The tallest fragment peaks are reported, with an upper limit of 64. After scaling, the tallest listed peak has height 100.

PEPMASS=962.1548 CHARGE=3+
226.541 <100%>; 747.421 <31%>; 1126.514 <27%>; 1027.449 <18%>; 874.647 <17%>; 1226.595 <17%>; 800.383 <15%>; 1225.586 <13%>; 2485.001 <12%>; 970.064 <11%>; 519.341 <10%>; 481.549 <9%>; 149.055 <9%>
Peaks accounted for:
y8	1027.449
y9 +V	1126.514
y10 +V	1225.586
b7	747.421
y10 M+1	1226.595
Leading candidate: RAFASTLPTSGGATLDIVVTDAYESWR (confidence 60%)
Precursor neutral mass: 2883.443 Da

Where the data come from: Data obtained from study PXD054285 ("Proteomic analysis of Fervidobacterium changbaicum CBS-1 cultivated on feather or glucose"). Organism: Fervidobacterium changbaicum. The proteins underwent trypsin digestion. Instrument: Orbitrap Exploris 480.